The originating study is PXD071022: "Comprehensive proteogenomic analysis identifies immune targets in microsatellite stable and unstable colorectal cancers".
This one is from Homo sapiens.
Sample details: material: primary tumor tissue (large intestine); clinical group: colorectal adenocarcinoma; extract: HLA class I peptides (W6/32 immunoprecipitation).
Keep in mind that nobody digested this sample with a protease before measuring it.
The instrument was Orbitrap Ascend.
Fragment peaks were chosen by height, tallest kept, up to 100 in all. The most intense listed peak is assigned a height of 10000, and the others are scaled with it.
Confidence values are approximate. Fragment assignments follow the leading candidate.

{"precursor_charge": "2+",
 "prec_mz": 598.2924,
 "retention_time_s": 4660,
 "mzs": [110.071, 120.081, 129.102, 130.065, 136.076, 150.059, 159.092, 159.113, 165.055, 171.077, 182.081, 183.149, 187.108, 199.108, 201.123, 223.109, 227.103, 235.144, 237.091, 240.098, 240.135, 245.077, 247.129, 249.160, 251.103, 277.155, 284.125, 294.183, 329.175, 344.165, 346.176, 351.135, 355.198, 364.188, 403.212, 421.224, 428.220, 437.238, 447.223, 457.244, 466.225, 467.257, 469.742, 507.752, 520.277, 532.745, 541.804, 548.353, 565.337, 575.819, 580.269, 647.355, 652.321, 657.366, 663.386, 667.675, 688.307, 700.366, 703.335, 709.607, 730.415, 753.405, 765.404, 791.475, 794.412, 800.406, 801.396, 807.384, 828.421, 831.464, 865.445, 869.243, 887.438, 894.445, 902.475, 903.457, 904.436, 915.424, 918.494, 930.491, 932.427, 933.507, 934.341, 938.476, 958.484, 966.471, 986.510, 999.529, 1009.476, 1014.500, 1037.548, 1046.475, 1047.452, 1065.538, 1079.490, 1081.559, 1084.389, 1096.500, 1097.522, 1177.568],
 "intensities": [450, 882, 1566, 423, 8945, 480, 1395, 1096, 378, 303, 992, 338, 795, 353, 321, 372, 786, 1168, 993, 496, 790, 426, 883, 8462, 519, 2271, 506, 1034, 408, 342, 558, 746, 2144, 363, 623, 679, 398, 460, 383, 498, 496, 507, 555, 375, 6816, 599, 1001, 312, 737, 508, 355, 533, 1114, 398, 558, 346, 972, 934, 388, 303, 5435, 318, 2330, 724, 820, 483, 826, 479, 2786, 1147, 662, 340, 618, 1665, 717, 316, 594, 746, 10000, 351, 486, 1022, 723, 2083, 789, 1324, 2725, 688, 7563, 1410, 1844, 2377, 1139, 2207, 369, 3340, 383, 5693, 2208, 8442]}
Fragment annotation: 182.081 -> y1, 652.321 -> y4, 765.404 -> y5, 894.445 -> y6, 1009.476 -> y7, 1096.500 -> y8, 187.108 -> b2, 700.366 -> b6, 828.421 -> b7, 1014.500 -> b8, 507.752 -> b8++, 1079.490 -> y8-NH3, 284.125 -> b3-H2O, 159.113 -> a2, 986.510 -> a8, 136.076 -> imm. Y, 159.092 -> imm. W
Peptide matches: {"VSDELRQWY": 0.99}
Elemental formula: C54H78N14O17 | Precursor error: +2.8 ppm | Cleavages seen: 8 of 8 | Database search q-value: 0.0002 | Protein: FERM domain-containing protein 4A (FRMD4A, Q9P2Q2) | Protein positions: 924-932 | Species: Homo sapiens | Measured neutral mass: 1194.570 Da